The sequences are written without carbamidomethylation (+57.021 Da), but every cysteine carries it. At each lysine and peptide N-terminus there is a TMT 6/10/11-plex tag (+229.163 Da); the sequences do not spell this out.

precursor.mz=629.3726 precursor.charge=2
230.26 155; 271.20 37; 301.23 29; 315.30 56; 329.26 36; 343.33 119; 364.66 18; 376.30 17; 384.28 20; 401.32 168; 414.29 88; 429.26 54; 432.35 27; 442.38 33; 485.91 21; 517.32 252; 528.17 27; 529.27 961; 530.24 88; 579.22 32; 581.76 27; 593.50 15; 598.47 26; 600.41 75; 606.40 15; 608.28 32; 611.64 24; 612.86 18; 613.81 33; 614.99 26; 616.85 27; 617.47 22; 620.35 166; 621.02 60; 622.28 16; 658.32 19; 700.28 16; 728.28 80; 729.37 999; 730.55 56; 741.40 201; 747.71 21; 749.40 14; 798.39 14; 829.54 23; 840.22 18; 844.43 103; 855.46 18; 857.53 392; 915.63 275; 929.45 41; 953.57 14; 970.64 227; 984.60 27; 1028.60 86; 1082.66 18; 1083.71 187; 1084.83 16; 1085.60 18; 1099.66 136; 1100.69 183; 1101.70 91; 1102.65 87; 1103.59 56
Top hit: LADAQELLR [very high, 99%]
Theoretical neutral mass: 1256.7291 Da
Bond coverage: 8 of 8
Protein's organism: Paratrimastix pyriformis
Peak annotations:
729.37 y6+
529.27 b3+
857.53 b6+
915.63 y8+
970.64 b7+
1083.71 b8+
401.32 y3+
620.35 precursor-H2O++
343.33 b1+
844.43 y7+
414.29 b2+
728.28 b5+
600.41 b4+
730.55 y6+ isotope
315.30 a1+
271.20 y2-NH3+
829.54 a6+
1084.83 b8+ isotope

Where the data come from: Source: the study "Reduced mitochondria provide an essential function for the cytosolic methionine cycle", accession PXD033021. Sample: Paratrimastix pyriformis. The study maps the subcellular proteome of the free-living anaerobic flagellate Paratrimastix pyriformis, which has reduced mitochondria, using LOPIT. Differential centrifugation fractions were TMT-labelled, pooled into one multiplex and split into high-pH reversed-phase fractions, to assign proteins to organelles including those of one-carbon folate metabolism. Recorded for this sample: material: cells; tmt channels: differential centrifugation subcellular fractions (LOPIT). The protein sample was treated with trypsin for digestion. Fragmentation was carried out by CID, with Orbitrap Fusion as the instrument. Fragment m/z values are accurate only to about 0.5.